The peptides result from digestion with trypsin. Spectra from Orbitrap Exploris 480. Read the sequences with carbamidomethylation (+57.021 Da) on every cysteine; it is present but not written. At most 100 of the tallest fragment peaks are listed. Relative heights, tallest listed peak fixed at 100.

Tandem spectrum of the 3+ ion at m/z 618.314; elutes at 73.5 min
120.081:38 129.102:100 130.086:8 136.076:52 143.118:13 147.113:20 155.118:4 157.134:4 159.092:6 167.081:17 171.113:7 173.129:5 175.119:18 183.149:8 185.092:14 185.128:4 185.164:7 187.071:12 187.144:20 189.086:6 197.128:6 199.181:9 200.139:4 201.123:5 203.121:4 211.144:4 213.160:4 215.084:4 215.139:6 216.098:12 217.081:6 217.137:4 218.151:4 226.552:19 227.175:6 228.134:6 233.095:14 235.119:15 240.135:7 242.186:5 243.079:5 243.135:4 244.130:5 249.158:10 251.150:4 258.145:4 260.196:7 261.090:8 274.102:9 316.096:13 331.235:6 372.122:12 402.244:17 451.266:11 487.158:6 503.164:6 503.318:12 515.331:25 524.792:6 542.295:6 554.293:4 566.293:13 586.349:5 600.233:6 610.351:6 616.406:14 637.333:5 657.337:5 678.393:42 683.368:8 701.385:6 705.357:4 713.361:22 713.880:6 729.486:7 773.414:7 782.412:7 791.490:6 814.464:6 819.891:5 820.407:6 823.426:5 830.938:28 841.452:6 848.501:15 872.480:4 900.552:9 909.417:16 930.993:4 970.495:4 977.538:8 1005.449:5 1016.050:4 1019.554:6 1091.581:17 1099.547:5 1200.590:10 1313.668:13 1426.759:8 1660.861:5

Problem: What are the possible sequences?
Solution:
* EMEMLKNEGLYINIR: 0.99

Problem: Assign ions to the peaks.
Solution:
- immonium Y, 136.076
- y1, 175.119
- a2, 233.095
- b2-H2O, 243.079
- b2, 261.090
- b3-H2O, 372.122
- y3, 402.244
- b4-H2O, 503.164
- y4, 515.331
- y10++, 610.351
- y5, 678.393
- y6, 791.490
- y7, 848.501
- y8, 977.538
- b8, 1005.449
- y9, 1091.581